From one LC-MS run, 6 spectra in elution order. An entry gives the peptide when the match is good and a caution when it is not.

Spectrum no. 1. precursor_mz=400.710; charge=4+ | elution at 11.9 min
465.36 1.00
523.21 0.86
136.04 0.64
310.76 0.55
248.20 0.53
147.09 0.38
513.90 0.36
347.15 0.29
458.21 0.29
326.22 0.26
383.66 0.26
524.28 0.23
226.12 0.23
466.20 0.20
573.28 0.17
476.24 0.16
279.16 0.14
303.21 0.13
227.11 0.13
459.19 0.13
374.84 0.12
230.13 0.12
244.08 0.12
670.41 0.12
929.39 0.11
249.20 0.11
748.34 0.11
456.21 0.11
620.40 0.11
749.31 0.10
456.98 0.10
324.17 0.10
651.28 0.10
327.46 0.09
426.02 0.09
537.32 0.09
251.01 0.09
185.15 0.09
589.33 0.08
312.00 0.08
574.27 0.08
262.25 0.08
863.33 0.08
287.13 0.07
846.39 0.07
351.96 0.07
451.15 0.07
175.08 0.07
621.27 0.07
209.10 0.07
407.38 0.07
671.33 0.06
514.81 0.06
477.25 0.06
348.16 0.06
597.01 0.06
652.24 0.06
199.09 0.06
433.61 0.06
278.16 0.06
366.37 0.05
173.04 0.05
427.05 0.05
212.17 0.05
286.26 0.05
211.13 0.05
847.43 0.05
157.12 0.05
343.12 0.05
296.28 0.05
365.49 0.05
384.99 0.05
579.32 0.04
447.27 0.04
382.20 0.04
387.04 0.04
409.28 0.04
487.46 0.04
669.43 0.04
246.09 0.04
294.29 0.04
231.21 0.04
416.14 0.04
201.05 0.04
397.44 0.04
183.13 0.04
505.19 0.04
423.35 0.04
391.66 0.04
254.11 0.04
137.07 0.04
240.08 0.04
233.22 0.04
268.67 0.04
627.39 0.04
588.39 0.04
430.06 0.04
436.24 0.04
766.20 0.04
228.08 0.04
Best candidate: YDKPGRPDPPEVTK picked at isotope +1
Confidence: 0.99
Ion assignments:
- y1, 147.09
- y2, 248.20
- y3, 347.15
- y4, 476.24
- y5, 573.28
- y6, 670.41
- b2, 279.16
- b8, 929.39
- b8^2+, 465.36
- b8^3+, 310.76
- b9^2+, 513.90
- y2-H2O, 230.13
- y4-H2O, 458.21
- b8-H2O^2+, 456.21
- a2, 251.01
- imm Y, 136.04
- y4 iso1, 477.25
- y5 iso1, 574.27
- y6 iso1, 671.33

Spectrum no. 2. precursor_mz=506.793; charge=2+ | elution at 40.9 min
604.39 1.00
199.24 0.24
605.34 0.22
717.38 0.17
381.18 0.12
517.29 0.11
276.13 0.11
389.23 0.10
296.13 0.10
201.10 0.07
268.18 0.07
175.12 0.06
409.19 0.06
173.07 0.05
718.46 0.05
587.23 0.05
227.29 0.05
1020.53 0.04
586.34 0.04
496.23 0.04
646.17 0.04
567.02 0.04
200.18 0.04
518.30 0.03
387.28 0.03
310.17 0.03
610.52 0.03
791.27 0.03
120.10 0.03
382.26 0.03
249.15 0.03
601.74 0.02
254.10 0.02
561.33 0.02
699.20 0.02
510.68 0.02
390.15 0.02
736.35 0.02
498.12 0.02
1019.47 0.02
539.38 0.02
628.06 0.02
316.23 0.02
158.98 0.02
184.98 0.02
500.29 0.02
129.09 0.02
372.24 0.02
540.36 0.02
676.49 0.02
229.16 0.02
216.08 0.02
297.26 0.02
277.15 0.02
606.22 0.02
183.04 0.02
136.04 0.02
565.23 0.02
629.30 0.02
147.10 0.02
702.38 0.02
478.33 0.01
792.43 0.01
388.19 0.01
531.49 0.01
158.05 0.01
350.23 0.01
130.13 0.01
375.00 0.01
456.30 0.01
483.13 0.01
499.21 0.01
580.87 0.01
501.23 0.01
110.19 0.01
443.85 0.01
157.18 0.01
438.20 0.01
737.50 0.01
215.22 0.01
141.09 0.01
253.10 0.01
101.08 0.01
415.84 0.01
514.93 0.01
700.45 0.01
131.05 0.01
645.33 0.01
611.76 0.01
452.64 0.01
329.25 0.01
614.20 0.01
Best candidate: E(-h2o)ALISQLTR
Confidence: 0.45
Next best: something unlisted [0.55]
Ion assignments:
- y1, 175.12
- y2, 276.13
- y3, 389.23
- y4, 517.29
- y5, 604.39
- y6, 717.38
- b3, 296.13
- b4, 409.19
- b5, 496.23
- y5-H2O, 586.34
- y5-NH3, 587.23
- a3, 268.18
- a4, 381.18
- y3 iso1, 390.15
- y4 iso1, 518.30
- y5 iso1, 605.34
- y6 iso1, 718.46

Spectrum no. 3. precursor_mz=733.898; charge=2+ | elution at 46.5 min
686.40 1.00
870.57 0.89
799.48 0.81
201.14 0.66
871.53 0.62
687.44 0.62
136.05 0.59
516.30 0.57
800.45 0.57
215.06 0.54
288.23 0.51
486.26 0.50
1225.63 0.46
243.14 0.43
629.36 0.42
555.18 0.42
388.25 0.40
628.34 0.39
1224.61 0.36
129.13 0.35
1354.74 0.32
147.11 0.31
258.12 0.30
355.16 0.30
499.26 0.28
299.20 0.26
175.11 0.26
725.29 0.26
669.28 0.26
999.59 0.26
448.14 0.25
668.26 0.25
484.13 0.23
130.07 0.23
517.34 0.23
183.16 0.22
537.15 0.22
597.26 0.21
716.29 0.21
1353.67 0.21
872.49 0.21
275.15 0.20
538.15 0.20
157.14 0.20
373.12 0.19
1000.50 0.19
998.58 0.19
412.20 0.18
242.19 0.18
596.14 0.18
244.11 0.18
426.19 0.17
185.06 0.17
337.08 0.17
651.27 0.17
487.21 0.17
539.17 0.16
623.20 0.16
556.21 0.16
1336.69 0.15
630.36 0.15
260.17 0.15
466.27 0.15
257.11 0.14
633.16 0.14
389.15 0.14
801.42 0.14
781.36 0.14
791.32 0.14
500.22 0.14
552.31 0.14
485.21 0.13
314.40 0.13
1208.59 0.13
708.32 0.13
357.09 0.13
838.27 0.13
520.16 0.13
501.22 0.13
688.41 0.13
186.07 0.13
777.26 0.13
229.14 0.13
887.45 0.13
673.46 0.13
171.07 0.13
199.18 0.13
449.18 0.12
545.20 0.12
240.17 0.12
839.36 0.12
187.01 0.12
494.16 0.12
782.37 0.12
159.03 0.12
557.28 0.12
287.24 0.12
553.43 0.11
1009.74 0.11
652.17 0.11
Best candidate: IED(-h2o)EQALGIQLQK
Confidence: 0.55
Next best: IEDE(-h2o)QALGIQLQK [0.30]; something unlisted [0.15]
Too few site-determining ions to place the modification firmly.
Ion assignments, assuming the first:
- y1, 147.11
- y2, 275.15
- y3, 388.25
- y4, 516.30
- y5, 629.36
- y6, 686.40
- y7, 799.48
- y8, 870.57
- y9, 998.58
- y11, 1224.61
- y12, 1353.67
- b2, 243.14
- b5, 597.26
- b6, 668.26
- b7, 781.36
- y1-H2O, 129.13
- y2-H2O, 257.11
- y2-NH3, 258.12
- y4-NH3, 499.26
- y12-NH3, 1336.69
- b6-NH3, 651.27
- a2, 215.06
- y3 iso1, 389.15
- y4 iso1, 517.34
- y5 iso1, 630.36
- y8 iso1, 871.53

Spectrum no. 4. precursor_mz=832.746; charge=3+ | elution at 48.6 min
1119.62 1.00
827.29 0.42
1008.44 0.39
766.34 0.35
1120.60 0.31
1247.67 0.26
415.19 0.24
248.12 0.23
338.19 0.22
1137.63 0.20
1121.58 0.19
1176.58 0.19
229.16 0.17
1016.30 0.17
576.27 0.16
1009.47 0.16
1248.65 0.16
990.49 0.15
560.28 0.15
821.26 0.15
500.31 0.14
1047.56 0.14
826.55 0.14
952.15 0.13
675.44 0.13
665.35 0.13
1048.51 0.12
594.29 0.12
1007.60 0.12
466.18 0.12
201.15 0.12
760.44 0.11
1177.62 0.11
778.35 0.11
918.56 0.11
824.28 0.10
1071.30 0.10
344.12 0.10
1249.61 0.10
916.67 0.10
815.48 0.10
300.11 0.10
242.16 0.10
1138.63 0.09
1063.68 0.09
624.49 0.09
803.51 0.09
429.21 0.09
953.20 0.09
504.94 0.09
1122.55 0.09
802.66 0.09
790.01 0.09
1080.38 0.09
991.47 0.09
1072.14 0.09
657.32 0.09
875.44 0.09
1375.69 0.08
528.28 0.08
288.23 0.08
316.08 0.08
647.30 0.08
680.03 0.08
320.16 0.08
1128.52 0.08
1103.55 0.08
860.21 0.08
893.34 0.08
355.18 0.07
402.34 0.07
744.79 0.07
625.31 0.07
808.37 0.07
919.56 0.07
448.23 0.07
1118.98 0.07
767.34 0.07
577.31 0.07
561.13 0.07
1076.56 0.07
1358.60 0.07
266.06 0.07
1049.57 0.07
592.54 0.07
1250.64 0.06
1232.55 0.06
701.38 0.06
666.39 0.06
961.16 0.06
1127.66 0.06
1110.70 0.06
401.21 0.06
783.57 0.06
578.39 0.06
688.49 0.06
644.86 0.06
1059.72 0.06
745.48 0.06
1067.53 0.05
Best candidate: EAHQQALDDLQAEEDKVNTLTK
Confidence: 0.99
Ion assignments:
- y2, 248.12
- y6, 675.44
- y7, 803.51
- y7^2+, 402.34
- y8, 918.56
- y9, 1047.56
- y10, 1176.58
- y11, 1247.67
- y11^2+, 624.49
- y12, 1375.69
- y12^2+, 688.49
- y14^2+, 802.66
- y15^2+, 860.21
- y16^2+, 916.67
- y18^2+, 1016.30
- y19^2+, 1080.38
- y20^3+, 766.34
- b2, 201.15
- b3, 338.19
- b4, 466.18
- b5, 594.29
- b6, 665.35
- b7, 778.35
- b8, 893.34
- b9, 1008.44
- b9^2+, 504.94
- b17^2+, 961.16
- b3-H2O, 320.16
- b4-H2O, 448.23
- b6-H2O, 647.30
- b8-H2O, 875.44
- b9-H2O, 990.49
- b10-H2O, 1103.55
- b11-NH3, 1232.55
- y5 or b5-H2O, 576.27
- b14^2+ or y21^3+, 790.01
- y17^2+ or b17-H2O^2+, 952.15
- b6 iso1, 666.39
- y8 iso1, 919.56
- b9-H2O iso1, 991.47
- b9 iso1, 1009.47
- y10 iso1, 1177.62
- y11 iso1, 1248.65

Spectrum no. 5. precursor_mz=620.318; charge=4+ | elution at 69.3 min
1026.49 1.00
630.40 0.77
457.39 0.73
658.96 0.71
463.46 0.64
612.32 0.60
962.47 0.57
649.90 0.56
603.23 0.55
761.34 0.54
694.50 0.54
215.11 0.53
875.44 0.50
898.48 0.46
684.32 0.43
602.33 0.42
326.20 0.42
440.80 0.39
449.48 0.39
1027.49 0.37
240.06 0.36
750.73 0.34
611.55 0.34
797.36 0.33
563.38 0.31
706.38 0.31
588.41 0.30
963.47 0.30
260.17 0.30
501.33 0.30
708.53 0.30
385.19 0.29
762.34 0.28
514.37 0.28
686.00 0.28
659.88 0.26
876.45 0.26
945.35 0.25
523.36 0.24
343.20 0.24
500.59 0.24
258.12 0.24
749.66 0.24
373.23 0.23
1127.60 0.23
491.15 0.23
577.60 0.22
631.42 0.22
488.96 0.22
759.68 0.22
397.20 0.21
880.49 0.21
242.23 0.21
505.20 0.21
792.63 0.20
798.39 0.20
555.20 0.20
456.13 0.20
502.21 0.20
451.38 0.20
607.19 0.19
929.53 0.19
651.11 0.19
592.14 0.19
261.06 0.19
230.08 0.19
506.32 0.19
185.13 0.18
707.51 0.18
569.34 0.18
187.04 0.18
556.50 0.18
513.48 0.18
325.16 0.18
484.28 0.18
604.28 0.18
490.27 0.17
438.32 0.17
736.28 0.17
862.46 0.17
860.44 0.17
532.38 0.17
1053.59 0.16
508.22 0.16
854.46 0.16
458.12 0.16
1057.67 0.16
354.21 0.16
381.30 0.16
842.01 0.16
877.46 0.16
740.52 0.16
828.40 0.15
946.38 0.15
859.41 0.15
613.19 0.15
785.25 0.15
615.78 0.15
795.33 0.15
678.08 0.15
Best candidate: EKSEFKLELDD(-h2o)VTSNMEQIIK
Confidence: 0.30
Next best: EKSEFKLELD(-h2o)DVTSNMEQIIK [0.30]; EKSEFKLE(-h2o)LDDVTSNMEQIIK [0.15]; something unlisted [0.25]
Too few site-determining ions to place the modification firmly.
Ion assignments, assuming the first:
- y2, 260.17
- y3, 373.23
- y4, 501.33
- y5, 630.40
- y6, 761.34
- y7, 875.44
- y8, 962.47
- y16^2+, 929.53
- b2, 258.12
- b7, 862.46
- b11^2+, 658.96
- b12^2+, 708.53
- b15^2+, 859.41
- b18^2+, 1053.59
- b2-H2O, 240.06
- b5-H2O, 603.23
- a2, 230.08
- b5-H2O iso1, 604.28
- y5 iso1, 631.42
- y6 iso1, 762.34
- y7 iso1, 876.45
- y8 iso1, 963.47

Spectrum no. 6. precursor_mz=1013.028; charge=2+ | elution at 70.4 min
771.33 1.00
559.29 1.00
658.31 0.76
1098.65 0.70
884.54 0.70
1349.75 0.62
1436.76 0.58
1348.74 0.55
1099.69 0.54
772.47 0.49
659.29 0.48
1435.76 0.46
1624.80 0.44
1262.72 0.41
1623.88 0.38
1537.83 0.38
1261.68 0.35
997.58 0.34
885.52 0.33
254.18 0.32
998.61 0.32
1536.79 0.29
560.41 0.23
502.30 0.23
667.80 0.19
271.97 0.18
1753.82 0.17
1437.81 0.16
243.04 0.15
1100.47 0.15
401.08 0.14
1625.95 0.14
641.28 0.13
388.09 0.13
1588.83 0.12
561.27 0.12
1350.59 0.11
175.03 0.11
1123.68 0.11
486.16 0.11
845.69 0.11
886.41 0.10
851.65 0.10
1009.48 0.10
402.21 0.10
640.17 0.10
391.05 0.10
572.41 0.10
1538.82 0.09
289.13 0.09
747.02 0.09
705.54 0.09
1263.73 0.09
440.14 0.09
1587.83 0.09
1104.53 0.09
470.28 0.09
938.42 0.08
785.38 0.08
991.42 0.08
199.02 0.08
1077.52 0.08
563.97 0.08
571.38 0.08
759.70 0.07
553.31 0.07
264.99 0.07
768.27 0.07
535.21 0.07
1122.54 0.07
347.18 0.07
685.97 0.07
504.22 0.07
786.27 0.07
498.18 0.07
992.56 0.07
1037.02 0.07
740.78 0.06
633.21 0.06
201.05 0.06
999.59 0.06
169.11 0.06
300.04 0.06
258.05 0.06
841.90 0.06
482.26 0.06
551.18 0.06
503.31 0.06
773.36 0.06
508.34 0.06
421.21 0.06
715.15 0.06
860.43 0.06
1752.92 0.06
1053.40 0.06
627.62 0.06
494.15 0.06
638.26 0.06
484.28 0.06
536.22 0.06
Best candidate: ASIESTSSYTLLIVGNVNR picked at isotope +1
Confidence: 0.20
Next best: ASIESTSSYTLLIVGN(deam)VNR [0.20]; something unlisted [0.60]
The extra dalton could be deamidation or an isotope peak.
Ion assignments, assuming the first:
- y1, 175.03
- y2, 289.13
- y3, 388.09
- y4, 502.30
- y5, 559.29
- y6, 658.31
- y7, 771.33
- y8, 884.54
- y9, 997.58
- y10, 1098.65
- y11, 1261.68
- y12, 1348.74
- y13, 1435.76
- y14, 1536.79
- y15, 1623.88
- y16, 1752.92
- b4, 401.08
- y4-H2O, 484.28
- y6-NH3, 641.28
- b3-H2O, 254.18
- b5-H2O, 470.28
- b6-H2O, 571.38
- b10-H2O, 1009.48
- b11-H2O, 1122.54
- y4 iso1, 503.31
- y5 iso1, 560.41
- y7 iso1, 772.47
- y8 iso1, 885.52
- y10 iso1, 1099.69
- y15 iso1, 1624.80

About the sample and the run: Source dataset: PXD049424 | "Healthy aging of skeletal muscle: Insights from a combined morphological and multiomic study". The sample was sourced from Homo sapiens. The protein sample was treated with trypsin for digestion. MS2 spectra: HCD, acquired on Orbitrap Fusion Lumos. Fragment m/z values are accurate only to about 0.5.